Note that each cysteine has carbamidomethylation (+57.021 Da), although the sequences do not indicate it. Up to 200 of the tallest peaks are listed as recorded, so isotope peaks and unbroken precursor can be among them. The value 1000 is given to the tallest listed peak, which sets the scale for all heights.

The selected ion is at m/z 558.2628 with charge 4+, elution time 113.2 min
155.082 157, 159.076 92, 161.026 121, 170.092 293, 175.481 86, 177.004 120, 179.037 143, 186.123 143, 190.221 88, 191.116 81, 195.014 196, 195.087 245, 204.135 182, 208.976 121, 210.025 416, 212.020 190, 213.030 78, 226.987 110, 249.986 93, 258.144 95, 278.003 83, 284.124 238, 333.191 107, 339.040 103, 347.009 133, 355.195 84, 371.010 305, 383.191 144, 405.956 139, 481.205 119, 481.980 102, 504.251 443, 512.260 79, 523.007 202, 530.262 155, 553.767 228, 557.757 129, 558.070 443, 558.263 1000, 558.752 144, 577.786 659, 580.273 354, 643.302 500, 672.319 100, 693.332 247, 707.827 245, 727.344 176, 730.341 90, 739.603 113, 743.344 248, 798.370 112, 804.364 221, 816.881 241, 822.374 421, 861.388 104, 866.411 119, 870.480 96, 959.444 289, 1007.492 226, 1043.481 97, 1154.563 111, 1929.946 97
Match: GGTPGEVFAEMFGKEGGCSKGK
Confidence: 99%
Modified residues: only the fixed ones
Formula: C95H148N26O32S2
Theoretical neutral mass: 2229.0194 Da
Mass error: +1.2 ppm
Share of listed intensity explained: 58%
Cleavages seen: 12 of 21
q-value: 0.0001
Measured neutral mass: 2229.022 Da
Order not fixed by the main ion series: G1-T3, G5-E6, G13-K14, G16-K20, G21-K22
Assignments: y2 (204.135), y7 (693.332), y8 (822.374), y10 (1007.492), y10++ (504.251), y11 (1154.563), y11++ (577.786), y12++ (643.302), y13++ (707.827), y14++ (743.344), y15++ (816.881), y16++ (866.411), y18++ (959.444), y19+++ (672.319), y2-H2O (186.123), y8-H2O (804.364), b6-H2O (481.205), b7-H2O (580.273), b8-H2O (727.344), b9-H2O (798.370), parent++++ (558.263), int(PG) (155.082), int(GT) (159.076), int(KE) (258.144), int(PGE) (284.124), int(FGK) (333.191), int(PGEV) (383.191), int(PGEVF) (530.262)

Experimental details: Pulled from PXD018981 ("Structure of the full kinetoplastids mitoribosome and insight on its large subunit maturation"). The study covers Leishmania tarentolae and Trypanosoma cruzi cruzi. Proteins were cut into peptides with trypsin. Instrument: Q Exactive.